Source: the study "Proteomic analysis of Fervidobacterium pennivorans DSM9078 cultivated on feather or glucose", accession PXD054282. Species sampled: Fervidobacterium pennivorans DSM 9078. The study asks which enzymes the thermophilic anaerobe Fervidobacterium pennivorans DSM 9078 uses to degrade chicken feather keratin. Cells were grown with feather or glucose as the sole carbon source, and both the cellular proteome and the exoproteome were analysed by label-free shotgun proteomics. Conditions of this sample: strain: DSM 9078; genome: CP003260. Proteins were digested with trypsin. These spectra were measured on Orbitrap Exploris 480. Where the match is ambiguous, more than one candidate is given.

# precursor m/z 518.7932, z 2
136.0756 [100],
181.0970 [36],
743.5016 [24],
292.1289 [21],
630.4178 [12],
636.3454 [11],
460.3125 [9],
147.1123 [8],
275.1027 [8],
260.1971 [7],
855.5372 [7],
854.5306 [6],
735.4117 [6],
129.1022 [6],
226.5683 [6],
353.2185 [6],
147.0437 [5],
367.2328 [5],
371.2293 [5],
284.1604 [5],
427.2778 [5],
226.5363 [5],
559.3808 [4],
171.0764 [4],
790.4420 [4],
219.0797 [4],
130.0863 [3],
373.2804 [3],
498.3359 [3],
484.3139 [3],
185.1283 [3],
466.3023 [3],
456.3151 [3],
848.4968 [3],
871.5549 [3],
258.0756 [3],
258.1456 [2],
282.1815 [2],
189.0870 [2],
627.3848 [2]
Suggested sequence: STLVSLFNR
Match confidence: 85%
Could also be: TSIGIFDRK, 5%
Another sequence also explains some of the peaks.
PTMs: none; Molecular formula: C46H77N13O14; Theoretical neutral mass: 1035.5713 Da; Matched intensity: 9%; Bonds covered: 3 of 8; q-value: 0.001
Identified fragments, assuming the first: 636.35: y5 | 735.41: y6 | 848.50: y7 | 189.09: b2 | 171.08: b2-H2O | 284.16: b3-H2O
Likely also present: YQLAVSLLK (2+, m/z 517.82): 147.11: y1 | 260.20: y2 | 292.13: b2 | 373.28: y3 | 460.31: y4 | 559.38: y5 | 630.42: y6 | 743.50: y7